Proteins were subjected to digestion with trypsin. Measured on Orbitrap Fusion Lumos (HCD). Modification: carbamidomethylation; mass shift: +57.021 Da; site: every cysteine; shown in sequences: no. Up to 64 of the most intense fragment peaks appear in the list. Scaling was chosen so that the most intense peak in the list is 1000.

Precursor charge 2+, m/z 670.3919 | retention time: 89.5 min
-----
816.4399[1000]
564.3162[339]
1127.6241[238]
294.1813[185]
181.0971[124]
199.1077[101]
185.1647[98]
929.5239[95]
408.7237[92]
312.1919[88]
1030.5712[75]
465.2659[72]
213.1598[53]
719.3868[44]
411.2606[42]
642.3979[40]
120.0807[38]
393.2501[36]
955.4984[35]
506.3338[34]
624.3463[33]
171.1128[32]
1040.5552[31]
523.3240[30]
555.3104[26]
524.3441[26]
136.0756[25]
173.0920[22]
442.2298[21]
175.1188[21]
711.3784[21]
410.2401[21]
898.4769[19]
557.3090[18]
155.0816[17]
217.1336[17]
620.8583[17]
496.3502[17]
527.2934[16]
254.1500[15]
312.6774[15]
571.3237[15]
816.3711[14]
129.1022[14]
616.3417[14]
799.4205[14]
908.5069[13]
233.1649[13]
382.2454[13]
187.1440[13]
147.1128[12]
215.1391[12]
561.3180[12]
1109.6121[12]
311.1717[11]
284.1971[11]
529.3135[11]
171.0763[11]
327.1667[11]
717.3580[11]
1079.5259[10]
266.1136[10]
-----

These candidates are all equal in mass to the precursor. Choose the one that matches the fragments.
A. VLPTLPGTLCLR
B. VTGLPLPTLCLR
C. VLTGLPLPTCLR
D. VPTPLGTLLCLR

VLPTLPGTLCLR, choice A.

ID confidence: almost certain
Peak assignments: 175.1188 -> y1, 561.3180 -> y4, 719.3868 -> y6, 816.4399 -> y7, 408.7237 -> y7 2+, 929.5239 -> y8, 465.2659 -> y8 2+, 1030.5712 -> y9, 1127.6241 -> y10, 564.3162 -> y10 2+, 620.8583 -> y11 2+, 213.1598 -> b2, 411.2606 -> b4, 524.3441 -> b5, 799.4205 -> y7-NH3, 1109.6121 -> y10-H2O, 555.3104 -> y10-H2O 2+, 393.2501 -> b4-H2O, 506.3338 -> b5-H2O, 185.1647 -> a2, 496.3502 -> a5, 155.0816 -> internal PG, 171.1128 -> internal PT-CO, 181.0971 -> internal PT-H2O, 187.1440 -> internal TL-CO, 199.1077 -> internal PT, 215.1391 -> internal TL, 294.1813 -> internal LPT-H2O, 312.1919 -> internal LPT